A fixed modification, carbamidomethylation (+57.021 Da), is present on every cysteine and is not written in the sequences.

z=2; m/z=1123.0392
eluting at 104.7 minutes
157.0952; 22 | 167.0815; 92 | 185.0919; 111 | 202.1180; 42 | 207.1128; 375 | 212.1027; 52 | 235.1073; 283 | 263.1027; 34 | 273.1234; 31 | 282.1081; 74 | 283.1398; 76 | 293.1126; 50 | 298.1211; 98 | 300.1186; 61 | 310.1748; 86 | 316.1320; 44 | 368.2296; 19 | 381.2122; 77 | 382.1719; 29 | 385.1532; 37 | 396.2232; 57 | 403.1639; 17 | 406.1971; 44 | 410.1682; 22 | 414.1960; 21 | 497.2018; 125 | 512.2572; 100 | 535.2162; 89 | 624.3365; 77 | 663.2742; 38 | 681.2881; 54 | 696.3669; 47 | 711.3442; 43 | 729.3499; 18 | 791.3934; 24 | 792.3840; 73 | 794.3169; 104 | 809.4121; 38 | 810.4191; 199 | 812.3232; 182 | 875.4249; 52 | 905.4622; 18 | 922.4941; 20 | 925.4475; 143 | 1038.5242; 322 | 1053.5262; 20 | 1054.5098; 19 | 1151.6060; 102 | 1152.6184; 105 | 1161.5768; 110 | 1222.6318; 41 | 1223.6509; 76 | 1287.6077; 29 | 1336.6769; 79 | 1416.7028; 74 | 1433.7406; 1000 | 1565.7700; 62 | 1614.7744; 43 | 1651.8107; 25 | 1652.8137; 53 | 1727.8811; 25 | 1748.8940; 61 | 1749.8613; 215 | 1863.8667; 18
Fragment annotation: {"1433.7406": "y13", "207.1128": "a2", "1038.5242": "y9", "235.1073": "b2", "810.4191": "y7", "812.3232": "b7", "925.4475": "y8", "497.2018": "b4", "185.0919": "internal-PS", "1152.6184": "y10 iso1", "794.3169": "b7-H2O", "1151.6060": "y10", "512.2572": "y4", "298.1211": "internal-PSM-H2O", "167.0815": "internal-PS-H2O", "310.1748": "y2", "1336.6769": "y12", "624.3365": "internal-PNAILD", "381.2122": "y3", "283.1398": "internal-PNA", "282.1081": "internal-DPS-H2O", "1416.7028": "y13-NH3", "300.1186": "internal-DPS", "1748.8940": "y16", "396.2232": "internal-PNAI", "681.2881": "b6", "212.1027": "internal-PN", "696.3669": "y6", "316.1320": "internal-PSM", "1222.6318": "y11", "663.2742": "b6-H2O", "263.1027": "internal-FD", "382.1719": "b3", "1651.8107": "y15", "157.0952": "internal-PS-CO", "410.1682": "internal-FFD", "414.1960": "internal-LDNA", "1863.8667": "y17"}
First choice: SFFDPSMPNAILDNALMAYK, 99%
PTMs: none; Calculated mass: 2244.0595 Da; Precursor mass error: +1.9 ppm; Bonds covered: 16 of 19; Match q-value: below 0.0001; Species: Sordaria macrospora; Neutral mass: 2244.064 Da; Order not shown by the fragments: S1-F2, A15-L16, Y19-K20

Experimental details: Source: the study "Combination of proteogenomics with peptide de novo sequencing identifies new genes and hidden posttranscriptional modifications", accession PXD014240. Taxon: Sordaria macrospora. Sample conditions: strain: R19027 (wild type); genotype: wild type; genome: PRJNA391581; material: mycelium; time: 7 days; medium: BMM liquid medium; method: trypsin digestion, pH 8. The digesting enzyme was trypsin.